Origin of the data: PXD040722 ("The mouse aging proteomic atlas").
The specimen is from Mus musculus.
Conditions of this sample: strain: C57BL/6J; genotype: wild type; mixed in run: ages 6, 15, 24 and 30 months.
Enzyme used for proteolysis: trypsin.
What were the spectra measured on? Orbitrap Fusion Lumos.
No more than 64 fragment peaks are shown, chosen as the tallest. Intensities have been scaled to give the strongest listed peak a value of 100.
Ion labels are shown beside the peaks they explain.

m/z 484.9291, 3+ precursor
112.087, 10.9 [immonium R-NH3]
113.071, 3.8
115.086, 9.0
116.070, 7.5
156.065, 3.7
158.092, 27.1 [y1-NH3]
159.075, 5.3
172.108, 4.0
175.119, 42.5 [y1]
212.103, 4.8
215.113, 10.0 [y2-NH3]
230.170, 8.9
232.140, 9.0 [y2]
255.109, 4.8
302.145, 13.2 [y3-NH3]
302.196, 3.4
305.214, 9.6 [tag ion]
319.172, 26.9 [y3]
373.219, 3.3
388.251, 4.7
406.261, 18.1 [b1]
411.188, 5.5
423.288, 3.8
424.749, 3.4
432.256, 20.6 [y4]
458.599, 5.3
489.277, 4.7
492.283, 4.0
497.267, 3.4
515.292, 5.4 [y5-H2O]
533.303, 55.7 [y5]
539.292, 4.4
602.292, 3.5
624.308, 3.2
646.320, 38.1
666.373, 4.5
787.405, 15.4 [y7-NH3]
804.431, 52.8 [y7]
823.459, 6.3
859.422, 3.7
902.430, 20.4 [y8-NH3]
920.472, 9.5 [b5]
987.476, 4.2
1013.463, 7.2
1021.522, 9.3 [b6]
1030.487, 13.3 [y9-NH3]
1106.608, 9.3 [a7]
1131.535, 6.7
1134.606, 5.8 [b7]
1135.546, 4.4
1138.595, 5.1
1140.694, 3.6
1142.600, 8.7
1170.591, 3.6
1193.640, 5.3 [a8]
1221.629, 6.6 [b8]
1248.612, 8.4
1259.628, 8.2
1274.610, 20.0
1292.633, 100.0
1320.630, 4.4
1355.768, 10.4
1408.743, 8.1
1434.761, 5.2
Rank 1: [TMTpro]-TQDRDTLSGR, 99%
Elemental formula: C52[13C]7H102N18[15N]2O22 | Theoretical neutral mass: 1451.7653 Da | Matched intensity: 52% | Backbone bonds with an ion: 7 of 9 | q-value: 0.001 | Species: Mus musculus | Stretches of unproven order: Q2-D3, R4-D5